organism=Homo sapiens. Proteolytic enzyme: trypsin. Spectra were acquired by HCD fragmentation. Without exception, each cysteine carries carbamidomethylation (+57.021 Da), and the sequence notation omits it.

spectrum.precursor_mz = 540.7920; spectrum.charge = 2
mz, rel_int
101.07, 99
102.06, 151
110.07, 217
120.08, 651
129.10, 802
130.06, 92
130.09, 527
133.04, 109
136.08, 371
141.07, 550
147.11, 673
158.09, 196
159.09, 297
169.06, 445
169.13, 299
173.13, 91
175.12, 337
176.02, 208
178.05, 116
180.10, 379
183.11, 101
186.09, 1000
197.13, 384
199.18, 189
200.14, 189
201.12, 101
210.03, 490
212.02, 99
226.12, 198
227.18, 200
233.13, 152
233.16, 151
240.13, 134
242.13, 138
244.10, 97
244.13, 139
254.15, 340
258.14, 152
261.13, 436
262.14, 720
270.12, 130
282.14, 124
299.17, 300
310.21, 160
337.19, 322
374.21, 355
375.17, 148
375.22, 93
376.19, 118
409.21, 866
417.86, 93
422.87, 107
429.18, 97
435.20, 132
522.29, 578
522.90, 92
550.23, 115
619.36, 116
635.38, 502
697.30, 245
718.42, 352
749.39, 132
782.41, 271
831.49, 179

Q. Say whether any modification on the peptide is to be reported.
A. Yes. Modification list: oxidation on M4.

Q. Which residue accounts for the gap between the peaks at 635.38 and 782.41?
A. The separation is 147.03, consistent with methionine (M) with oxidation at residue mass 147.04.

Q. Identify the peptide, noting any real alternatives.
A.
- ANLM[+15.9949]ILFDK | very strong

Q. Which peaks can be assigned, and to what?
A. imm F 120.08, y1-H2O 129.10, y1-NH3 130.09, y1 147.11, a2 158.09, b2-NH3 169.06, b2 186.09, IL-CO internal 199.18, IL internal 227.18, LM[+15.9949]-CO internal 233.13, y2-H2O 244.13, LM[+15.9949] internal 261.13, y2 262.14, b3-NH3 282.14, b3 299.17, LM[+15.9949]I internal 374.21, NLM[+15.9949] internal 375.17, LFD internal 376.19, y3 409.21, b4-NH3 429.18, y4 522.29, y5 635.38, y6-CH4SO 718.42, y6 782.41, y7-CH4SO 831.49

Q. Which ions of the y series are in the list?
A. y1, y2, y3, y4, y5 and y6.

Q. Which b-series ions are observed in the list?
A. b2 and b3.

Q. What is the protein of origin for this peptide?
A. Dynein axonemal heavy chain 17 (DNAH17, Q9UFH2), residues 2289 to 2297.

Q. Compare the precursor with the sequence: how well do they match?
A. The m/z should be 540.7915 in theory, so the error is +0.9 ppm.